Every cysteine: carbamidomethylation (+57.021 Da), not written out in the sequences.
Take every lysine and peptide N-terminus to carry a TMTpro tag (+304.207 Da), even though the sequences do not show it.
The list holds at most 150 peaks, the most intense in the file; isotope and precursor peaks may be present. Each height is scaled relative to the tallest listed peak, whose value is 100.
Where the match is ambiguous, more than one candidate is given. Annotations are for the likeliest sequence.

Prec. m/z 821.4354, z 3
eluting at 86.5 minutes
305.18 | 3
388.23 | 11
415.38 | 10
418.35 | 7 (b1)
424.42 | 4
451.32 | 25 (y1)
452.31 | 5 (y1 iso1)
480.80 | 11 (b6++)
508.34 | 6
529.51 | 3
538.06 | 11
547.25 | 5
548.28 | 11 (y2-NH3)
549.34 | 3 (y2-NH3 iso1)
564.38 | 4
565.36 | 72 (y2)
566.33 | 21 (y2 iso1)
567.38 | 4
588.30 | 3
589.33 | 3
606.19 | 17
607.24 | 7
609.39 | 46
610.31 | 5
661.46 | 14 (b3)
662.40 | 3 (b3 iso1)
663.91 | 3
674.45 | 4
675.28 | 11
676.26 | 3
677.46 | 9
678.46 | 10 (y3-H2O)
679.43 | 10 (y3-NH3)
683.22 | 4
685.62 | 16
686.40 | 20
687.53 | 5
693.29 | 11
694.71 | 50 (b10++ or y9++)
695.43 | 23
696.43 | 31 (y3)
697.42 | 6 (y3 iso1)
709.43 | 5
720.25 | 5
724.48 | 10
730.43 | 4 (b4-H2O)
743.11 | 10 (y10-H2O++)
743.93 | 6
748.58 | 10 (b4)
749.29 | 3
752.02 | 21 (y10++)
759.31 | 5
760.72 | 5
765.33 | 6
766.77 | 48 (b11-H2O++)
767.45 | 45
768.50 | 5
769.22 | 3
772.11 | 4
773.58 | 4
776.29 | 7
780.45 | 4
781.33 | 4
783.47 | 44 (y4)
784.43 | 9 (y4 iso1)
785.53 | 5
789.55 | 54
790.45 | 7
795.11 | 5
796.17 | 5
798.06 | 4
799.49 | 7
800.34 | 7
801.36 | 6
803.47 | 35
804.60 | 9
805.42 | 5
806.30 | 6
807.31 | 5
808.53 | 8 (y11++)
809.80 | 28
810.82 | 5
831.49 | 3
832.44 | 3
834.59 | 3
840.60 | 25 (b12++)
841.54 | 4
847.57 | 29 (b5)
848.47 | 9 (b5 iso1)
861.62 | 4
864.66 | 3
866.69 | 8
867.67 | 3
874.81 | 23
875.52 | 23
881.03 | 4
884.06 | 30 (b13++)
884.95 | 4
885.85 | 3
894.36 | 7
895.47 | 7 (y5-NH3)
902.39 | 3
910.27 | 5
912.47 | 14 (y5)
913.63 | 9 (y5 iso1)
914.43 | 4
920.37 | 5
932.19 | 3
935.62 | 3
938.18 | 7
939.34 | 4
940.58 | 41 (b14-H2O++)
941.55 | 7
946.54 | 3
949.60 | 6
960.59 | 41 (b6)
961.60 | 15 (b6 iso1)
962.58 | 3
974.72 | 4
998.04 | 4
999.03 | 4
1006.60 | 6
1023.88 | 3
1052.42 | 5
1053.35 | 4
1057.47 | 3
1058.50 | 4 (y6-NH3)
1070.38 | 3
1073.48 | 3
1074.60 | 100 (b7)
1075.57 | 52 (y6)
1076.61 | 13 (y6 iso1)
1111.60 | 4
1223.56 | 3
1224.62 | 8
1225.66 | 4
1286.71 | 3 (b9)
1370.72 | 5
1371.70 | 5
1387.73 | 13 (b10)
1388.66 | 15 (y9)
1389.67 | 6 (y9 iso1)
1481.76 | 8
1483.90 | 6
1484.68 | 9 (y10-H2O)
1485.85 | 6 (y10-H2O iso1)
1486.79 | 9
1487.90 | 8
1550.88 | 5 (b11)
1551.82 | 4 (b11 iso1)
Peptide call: LGWSVLNPDTYESMNK (very high, 99%)
Mods: only the fixed ones | Mass error: +1.4 ppm | Intensity explained: 52% | Bond coverage: 13 of 15 | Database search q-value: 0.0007 | Taxon: Homo sapiens | Specificity: one end was not made by the enzyme

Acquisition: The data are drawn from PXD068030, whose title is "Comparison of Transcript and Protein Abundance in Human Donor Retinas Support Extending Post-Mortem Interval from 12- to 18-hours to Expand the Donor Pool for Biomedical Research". Species of origin: Homo sapiens. The enzyme used for digestion was trypsin. Acquired on Orbitrap Eclipse with CID. Fragments were measured at unit resolution, so match them within 0.5 m/z.